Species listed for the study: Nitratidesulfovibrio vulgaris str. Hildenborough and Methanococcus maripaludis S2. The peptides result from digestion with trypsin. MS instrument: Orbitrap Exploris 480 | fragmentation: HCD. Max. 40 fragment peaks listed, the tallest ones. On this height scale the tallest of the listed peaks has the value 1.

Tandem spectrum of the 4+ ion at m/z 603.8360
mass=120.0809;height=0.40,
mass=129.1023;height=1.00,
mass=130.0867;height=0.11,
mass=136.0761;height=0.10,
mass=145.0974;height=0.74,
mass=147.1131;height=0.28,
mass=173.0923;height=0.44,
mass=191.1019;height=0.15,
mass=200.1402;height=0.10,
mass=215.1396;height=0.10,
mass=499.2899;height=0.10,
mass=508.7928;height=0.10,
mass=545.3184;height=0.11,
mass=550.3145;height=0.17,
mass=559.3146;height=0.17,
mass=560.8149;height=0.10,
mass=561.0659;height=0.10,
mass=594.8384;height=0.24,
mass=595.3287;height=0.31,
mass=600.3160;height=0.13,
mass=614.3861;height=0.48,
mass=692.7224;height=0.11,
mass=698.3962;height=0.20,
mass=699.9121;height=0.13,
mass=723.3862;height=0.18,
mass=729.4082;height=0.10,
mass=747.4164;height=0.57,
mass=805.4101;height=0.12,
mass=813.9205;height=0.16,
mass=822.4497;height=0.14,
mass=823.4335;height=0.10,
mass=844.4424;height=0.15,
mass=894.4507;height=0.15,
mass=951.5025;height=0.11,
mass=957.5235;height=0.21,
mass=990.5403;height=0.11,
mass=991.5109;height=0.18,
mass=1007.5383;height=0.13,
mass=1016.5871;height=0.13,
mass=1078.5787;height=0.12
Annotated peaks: [(147.11, "y1 +K"), (614.39, "y5"), (729.41, "y6 +D"), (844.44, "y7 +D"), (957.52, "y8 +L"), (699.91, "y12²⁺"), (698.40, "y18³⁺"), (747.42, "y19³⁺ +F"), (560.81, "y19⁴⁺"), (173.09, "b2 +TA"), (600.32, "b16³⁺"), (129.10, "y1-H2O"), (130.09, "y1-NH3"), (145.10, "a2"), (120.08, "immonium F"), (561.07, "y19⁴⁺ isotope")]
Candidate: TAFNSDKHIISLKLDDPELKK, 90%
Elemental formula: C108H178N28O34 | Theoretical neutral mass: 2411.3060 Da | Intensity explained: 60% | Backbone bonds with an ion: 8 of 20 | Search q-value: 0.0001 | Protein match: TPR repeat (MMP0873, Q6LYW2) | Protein's organism: Methanococcus maripaludis | Observed mass: 2411.315 Da | Stretches of unproven order: T1-A2, N4-I9, I10-K13, P17-K20